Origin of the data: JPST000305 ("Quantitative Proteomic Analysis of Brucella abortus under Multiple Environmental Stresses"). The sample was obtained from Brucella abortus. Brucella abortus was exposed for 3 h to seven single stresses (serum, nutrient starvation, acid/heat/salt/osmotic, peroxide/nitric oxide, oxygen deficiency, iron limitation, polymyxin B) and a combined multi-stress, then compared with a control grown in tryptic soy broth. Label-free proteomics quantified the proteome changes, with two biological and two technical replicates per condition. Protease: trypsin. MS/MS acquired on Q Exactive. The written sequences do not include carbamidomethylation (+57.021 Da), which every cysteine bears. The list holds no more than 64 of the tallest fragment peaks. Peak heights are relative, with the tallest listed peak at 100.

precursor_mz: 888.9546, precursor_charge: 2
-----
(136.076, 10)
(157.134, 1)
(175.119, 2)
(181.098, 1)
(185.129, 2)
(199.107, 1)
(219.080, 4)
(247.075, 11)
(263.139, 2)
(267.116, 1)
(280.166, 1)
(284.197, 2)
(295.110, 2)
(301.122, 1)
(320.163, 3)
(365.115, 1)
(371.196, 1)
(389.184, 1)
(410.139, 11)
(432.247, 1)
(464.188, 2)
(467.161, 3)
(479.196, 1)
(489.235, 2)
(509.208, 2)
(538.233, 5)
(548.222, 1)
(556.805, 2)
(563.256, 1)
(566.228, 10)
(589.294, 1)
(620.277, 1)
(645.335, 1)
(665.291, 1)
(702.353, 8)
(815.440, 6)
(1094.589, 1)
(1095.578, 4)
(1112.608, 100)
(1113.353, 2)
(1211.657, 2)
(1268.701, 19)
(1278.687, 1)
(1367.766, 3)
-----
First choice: DMYVGVPTVIGANGVER
Estimated confidence: almost certain
Modified residues: none; Intensity explained: 88%; Bond coverage: 9 of 16; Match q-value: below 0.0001; Species: Brucella abortus; Measured neutral mass: 1775.895 Da; Residues whose order the peaks leave open: D1-M2, P7-V9, A12-E16
Annotation: Y immonium (136.076), y(1) (175.119), int. PT-18 (181.098), int. PT (199.107), a(2) (219.080), b(2) (247.075), int. YV (263.139), int. MY-28 (267.116), int. MY (295.110), int. YVG (320.163), b(3) (410.139), b(4) (509.208), a(5) (538.233), b(5)-18 (548.222), y(11)(2+) (556.805), b(5) (566.228), y(6) (645.335), b(6) (665.291), y(7) (702.353), y(8) (815.440), y(11)-18 (1094.589), y(11)-17 (1095.578), y(11) (1112.608), y(13) (1268.701), y(14) (1367.766)